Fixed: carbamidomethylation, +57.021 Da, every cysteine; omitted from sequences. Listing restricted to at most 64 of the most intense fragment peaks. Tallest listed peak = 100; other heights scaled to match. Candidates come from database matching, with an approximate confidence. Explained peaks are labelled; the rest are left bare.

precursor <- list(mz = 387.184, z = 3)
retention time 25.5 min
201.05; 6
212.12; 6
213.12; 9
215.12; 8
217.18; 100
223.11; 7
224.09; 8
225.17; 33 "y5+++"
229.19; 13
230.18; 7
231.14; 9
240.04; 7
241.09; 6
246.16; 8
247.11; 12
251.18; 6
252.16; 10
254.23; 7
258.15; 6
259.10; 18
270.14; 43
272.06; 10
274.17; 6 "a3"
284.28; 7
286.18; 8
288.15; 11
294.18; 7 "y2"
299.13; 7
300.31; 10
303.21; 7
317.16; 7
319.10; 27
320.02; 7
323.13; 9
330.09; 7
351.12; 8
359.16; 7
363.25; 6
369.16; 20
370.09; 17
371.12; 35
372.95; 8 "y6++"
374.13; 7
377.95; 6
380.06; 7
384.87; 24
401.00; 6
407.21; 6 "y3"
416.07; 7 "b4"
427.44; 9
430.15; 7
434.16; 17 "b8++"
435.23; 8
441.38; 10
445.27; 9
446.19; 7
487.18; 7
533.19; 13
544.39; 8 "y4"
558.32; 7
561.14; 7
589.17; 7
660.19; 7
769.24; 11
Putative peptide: ADDNAEHLFK [90%]
Molecular formula: C50H74N14O18; Bond coverage: 5 of 9; Source protein: Minor teichoic acid biosynthesis protein GgaB (ggaB, P46918); Residues: 547-556; Precursor neutral mass: 1158.530 Da

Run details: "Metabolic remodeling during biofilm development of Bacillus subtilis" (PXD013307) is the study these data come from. Sample from Bacillus subtilis subsp. subtilis NCIB 3610 = ATCC 6051 = DSM 10. The sample: strain: NCIB 3610; material: pellicle biofilm cells; time: 32 h. Digestion: trypsin. MS/MS fragmentation: HCD. Low-resolution MS/MS; allow 0.5 m/z on fragment masses.